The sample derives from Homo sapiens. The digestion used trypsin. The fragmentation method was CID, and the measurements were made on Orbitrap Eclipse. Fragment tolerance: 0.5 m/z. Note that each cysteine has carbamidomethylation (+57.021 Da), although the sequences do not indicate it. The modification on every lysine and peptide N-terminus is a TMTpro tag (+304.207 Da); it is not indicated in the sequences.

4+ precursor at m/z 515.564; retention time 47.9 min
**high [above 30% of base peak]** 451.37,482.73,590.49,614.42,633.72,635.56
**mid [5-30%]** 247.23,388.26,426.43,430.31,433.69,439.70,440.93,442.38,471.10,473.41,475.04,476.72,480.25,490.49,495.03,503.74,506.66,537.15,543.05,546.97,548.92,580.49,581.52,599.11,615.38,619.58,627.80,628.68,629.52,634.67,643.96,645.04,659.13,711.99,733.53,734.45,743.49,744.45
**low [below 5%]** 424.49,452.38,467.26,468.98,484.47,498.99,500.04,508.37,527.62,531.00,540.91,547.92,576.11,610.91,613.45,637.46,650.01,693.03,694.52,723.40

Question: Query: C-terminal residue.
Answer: Residue: lysine (K).

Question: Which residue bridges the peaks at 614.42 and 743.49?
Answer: Observed difference: 129.07. Matching residue: glutamate (E). Residue mass: 129.04.

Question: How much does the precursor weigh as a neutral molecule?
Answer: 2058.227 Da, the result of (m/z minus 1.00728) times 4.

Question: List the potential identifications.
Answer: KLELSHEYK
Probability: 0.98
Alternatives: none found

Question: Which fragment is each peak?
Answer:
y1: 451.37
y2: 614.42
y3: 743.49
b3 2+: 490.49
b4 2+: 546.97
b5 2+: 590.49
b6 2+: 659.13
b6 3+: 439.70
b7 3+: 482.73
b8 3+: 537.15
b5-H2O 2+: 581.52
y1 M+1: 452.38
y2 M+1: 615.38
y3 M+1: 744.45

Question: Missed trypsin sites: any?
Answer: Yes, 1; the enzyme did not cut after K1.

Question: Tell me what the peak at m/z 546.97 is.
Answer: m/z 546.97: b4 2+, the first 4 residues (KLEL), charge 2+.

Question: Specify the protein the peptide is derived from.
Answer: Chromodomain-helicase-DNA-binding protein 8 (CHD8, Q9HCK8), residues 798 to 806.

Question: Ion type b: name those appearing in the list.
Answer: b3, b4, b5, b6, b7 and b8.